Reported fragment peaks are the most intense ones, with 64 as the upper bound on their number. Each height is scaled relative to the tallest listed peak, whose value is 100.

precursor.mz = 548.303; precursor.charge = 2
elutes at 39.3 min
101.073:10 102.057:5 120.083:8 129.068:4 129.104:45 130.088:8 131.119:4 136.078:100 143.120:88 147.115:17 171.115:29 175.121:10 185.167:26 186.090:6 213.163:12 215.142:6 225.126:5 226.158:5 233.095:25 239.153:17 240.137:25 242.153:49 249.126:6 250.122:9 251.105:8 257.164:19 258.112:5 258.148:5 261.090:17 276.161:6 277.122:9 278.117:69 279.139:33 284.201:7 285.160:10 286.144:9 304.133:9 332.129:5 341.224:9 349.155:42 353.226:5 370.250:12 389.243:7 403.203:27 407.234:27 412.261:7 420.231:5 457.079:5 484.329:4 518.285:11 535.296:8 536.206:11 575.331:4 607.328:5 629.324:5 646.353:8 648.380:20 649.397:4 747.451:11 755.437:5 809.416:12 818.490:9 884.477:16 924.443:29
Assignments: {"101.073": "immonium Q", "136.078": "immonium Y", "250.122": "a2", "261.090": "b2-NH3", "278.117": "b2", "279.139": "y2", "284.201": "int AVL", "285.160": "int NAV", "332.129": "b3-NH3", "341.224": "int VLQ", "349.155": "b3", "370.250": "int LQK", "407.234": "y3", "412.261": "int AVLQ", "535.296": "y4", "648.380": "y5", "747.451": "y6", "818.490": "y7"}
Top hit: YNAVLQKPY [very high, 99%]
Modifications: none; Theoretical neutral mass: 1094.5760 Da; Share of listed intensity explained: 39%; Backbone bonds with an ion: 6 of 8; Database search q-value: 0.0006; Protein: Peptide ABC transporter substrate-binding protein (RAK27_15790, A0AAW9JWV7)

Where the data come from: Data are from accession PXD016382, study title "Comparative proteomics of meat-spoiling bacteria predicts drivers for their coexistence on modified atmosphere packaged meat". Conditions of this sample: material: bacterial cells; medium: meat simulation medium; time: exponential growth phase. The peptides come from proteins digested with trypsin. MS instrument: Q Exactive HF-X | fragmentation: HCD.